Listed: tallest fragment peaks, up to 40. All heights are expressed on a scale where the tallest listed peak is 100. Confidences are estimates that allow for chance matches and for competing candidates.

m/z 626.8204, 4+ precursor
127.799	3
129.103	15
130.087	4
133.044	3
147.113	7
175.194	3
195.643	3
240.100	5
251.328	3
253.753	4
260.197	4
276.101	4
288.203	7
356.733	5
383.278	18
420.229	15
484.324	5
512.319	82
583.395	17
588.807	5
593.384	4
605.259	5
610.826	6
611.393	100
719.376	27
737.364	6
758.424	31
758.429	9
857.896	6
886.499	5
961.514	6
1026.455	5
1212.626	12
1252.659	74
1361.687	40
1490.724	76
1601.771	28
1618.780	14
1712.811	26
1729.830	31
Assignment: RILEVM[+15.9949]QQEANNTNKGEIC[+57.0215]LK - 99%
Molecular formula: C103H178N32O36S2; Calculated monoisotopic mass: 2503.2523 Da; Precursor error: +0.1 ppm; Matched intensity: 76%; Backbone bonds with an ion: 13 of 20; Species: Trichoplusia ni
Ions assigned:
* 611.393 = b_5
* 512.319 = b_4
* 1490.724 = y_13
* 1361.687 = y_12
* 758.424 = b_6
* 1729.830 = y_15-NH3
* 1601.771 = y_14-NH3
* 719.376 = y_6
* 383.278 = b_3
* 583.395 = a_5
* 420.229 = y_3
* 129.103 = y_1-H2O
* 1618.780 = y_14
* 147.113 = y_1
* 961.514 = y_8
* 610.826 = parent-CH4SO⁴⁺
* 737.364 = y_13-NH3²⁺
* 484.324 = a_4
* 588.807 = y_10²⁺
* 593.384 = b_5-H2O
* 276.101 = M[+15.9949]Q internal
* 130.087 = y_1-NH3
* 260.197 = y_2
* 133.044 = imm(C(cam))

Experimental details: The study's record names Spodoptera frugiperda and Trichoplusia ni. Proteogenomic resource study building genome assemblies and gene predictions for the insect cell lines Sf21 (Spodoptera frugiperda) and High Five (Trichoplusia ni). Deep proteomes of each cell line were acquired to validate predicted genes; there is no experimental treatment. Recorded for this sample: strain: High Five; material: cells; extract: tryptic peptides, high pH reversed-phase prefractionated; method: MaxQuant Andromeda peak list, HCD FTMS. The digest was prepared with trypsin. Peaks come from MaxQuant's processed lists, in which most multiply charged fragments are given as 1+.